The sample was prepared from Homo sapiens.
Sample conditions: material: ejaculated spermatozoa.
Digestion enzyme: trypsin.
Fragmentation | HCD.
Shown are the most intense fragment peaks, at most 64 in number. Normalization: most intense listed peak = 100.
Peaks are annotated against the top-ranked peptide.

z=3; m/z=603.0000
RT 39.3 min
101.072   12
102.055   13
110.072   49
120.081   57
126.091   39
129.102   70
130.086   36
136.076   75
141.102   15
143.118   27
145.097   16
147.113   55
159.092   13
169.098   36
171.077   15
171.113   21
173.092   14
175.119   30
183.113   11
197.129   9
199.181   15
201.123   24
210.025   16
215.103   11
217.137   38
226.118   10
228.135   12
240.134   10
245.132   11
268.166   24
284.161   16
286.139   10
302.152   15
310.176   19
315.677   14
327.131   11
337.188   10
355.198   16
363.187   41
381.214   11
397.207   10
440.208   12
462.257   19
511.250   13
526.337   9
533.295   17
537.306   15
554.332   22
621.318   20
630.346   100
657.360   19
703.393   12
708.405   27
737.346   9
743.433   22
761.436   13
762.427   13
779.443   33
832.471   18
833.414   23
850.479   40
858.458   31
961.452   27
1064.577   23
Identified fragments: {"102.06": "immonium E", "129.10": "y1-H2O", "130.09": "y1-NH3", "141.10": "internal PA-CO", "143.12": "a1", "147.11": "y1", "169.10": "internal PA", "171.11": "b1", "173.09": "y3-H2O 2+", "215.10": "internal VD", "226.12": "internal PGA", "228.14": "b2", "268.17": "internal LPG", "286.14": "internal AVD", "310.18": "b3-NH3", "315.68": "y6 2+", "355.20": "internal PAVS", "363.19": "y3", "397.21": "internal DLPA", "462.26": "y4", "511.25": "internal PGAAVD", "526.34": "a5", "533.30": "y5", "537.31": "b5-NH3", "554.33": "b5", "630.35": "y6", "708.41": "b7", "743.43": "y7", "761.44": "b8-H2O", "779.44": "b8", "832.47": "b9-H2O", "850.48": "b9", "858.46": "y8", "1064.58": "b11"}
Proposed peptide: (+42.01)-KGVNLPGAAVDLPAVSEK (0.90)
Mods: acetylation on the N-terminus
Theoretical neutral mass: 1805.9887 Da
Cleavages seen: 13 of 17
Source protein: Pyruvate kinase PKM (PKM, P14618)
Position in protein: 207-224
Organism: Homo sapiens